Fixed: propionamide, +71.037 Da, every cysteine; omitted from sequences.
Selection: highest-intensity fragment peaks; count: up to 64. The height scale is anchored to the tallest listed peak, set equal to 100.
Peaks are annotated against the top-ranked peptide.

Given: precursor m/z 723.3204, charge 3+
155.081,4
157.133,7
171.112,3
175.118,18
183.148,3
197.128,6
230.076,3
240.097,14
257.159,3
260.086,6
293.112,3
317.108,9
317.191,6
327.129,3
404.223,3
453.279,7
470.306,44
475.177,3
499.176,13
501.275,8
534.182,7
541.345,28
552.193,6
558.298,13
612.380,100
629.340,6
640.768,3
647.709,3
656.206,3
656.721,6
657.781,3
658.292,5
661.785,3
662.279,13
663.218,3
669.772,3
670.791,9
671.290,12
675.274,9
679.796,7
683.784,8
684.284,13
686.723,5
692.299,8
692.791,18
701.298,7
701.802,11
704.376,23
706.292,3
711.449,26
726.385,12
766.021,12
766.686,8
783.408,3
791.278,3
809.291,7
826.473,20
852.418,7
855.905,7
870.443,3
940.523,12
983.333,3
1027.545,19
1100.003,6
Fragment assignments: 175.118 y1 +R, 470.306 y4 +PVV, 541.345 y5 +A, 612.380 y6 +A, 711.449 y7 +V, 826.473 y8 +D, 940.523 y9 +N, 1027.545 y10 +S, 809.291 b7, 983.333 b8 +C, 257.159 y2-NH3, 453.279 y4-NH3, 240.097 b2-H2O, 327.129 b3-H2O, 499.176 b5-H2O, 663.218 b6-NH3, 791.278 b7-H2O, 171.112 int. VA, 197.128 int. PV, 230.076 int. ND, 260.086 int. SGD, 293.112 int. YE, 317.108 int. SND
Leading candidate: EQSGDYECSASNDVAAPVVR
Estimated probability: 99%
Error: -4.3 ppm; Explained intensity: 54%; Cleavages seen: 10 of 19; Measured neutral mass: 2166.939 Da; Stretches of unproven order: E1-E7, S9-A10, P17-V19

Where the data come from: The origin of the sample is Homo sapiens. Sample details: material: brain tissue, Brodmann area 39; extract: sarkosyl-insoluble fraction; clinical group: Pick's disease. The protease used was trypsin. Instrument: Q Exactive HF (fragmentation by HCD).